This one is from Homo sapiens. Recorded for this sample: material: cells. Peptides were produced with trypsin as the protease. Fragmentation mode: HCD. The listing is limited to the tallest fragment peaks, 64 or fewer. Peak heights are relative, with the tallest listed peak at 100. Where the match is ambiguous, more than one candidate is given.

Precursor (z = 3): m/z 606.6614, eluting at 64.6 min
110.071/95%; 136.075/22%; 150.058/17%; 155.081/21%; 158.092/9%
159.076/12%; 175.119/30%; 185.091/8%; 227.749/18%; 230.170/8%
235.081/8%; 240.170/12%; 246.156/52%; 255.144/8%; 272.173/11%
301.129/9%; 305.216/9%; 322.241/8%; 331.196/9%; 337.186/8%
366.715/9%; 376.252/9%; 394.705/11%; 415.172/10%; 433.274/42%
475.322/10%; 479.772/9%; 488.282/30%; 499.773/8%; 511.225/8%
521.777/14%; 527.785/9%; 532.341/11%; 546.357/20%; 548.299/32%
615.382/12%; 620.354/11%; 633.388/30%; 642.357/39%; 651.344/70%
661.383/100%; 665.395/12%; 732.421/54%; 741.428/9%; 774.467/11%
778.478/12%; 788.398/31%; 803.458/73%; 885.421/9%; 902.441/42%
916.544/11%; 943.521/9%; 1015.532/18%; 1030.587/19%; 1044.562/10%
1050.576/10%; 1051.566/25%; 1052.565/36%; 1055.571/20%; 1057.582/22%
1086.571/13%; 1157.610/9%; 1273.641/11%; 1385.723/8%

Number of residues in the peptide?
13 residues long.

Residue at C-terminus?
Arginine, R.

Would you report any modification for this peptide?
Yes, the following: a TMTpro tag on the N-terminus.

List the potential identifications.
(+304.21)-QLDAAINHYIEAR [strong]

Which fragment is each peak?
175.119 y1
246.156 y2
488.282 y4
651.344 y5
788.398 y6
394.705 y6^2
902.441 y7
1015.532 y8
1086.571 y9
1157.610 y10
1385.723 y12
433.274 b1
546.357 b2
661.383 b3
732.421 b4
803.458 b5
916.544 b6
1030.587 b7
158.092 y1-NH3
885.421 y7-NH3
633.388 a3
301.129 internal-HY
415.172 internal-NHY
110.071 immonium H
136.075 immonium Y
305.216 intact tag

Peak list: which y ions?
y1, y2, y4, y5, y6, y7, y8, y9, y10 and y12.

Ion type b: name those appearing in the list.
b1, b2, b3, b4, b5, b6 and b7.